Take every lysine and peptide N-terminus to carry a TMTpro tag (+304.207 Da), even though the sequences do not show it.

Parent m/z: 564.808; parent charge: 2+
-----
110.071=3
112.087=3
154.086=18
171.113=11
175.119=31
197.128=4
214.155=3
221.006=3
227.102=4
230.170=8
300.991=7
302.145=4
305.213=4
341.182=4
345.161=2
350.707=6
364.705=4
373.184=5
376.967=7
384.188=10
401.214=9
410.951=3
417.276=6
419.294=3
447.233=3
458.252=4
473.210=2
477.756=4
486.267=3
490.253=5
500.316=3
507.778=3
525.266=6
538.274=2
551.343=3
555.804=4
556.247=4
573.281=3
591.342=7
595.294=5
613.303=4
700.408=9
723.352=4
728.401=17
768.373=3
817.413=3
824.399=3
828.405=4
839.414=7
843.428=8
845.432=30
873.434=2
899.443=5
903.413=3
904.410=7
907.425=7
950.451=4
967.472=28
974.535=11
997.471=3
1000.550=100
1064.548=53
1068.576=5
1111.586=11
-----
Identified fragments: 175.119 y1 +R; 401.214 y3 +PE; 538.274 y4 +H; 595.294 y5 +G; 723.352 y6 +Q; 591.342 b3 +TQG; 728.401 b4 +H; 364.705 b4(2+); 477.756 b6(2+) +PE; 384.188 y3-17; 700.408 a4; 555.804 p-18(2+); 110.071 immonium H; 112.087 immonium R-17; 305.213 tag ion
What it could be:
#1 TQGHPER [95%]
Chemical formula: C41[13C]7H78N14[15N]2O15
Calculated monoisotopic mass: 1127.6008 Da
Intensity explained: 21%
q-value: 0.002
From protein: Rho guanine nucleotide exchange factor 16 (Arhgef16, Q3U5C8)
Protein positions: 445-451
Residues whose order the peaks leave open: P5-E6

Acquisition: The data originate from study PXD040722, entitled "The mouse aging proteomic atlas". Species sampled: Mus musculus. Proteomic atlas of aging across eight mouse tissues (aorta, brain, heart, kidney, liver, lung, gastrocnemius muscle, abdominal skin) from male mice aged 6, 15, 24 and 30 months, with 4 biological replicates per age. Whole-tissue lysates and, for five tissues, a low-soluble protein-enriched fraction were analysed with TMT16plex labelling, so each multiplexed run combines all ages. Conditions of this sample: strain: C57BL/6J; genotype: wild type; mixed in run: ages 6, 15, 24 and 30 months. Digestion of the proteins employed trypsin. Instrument used: Orbitrap Fusion Lumos.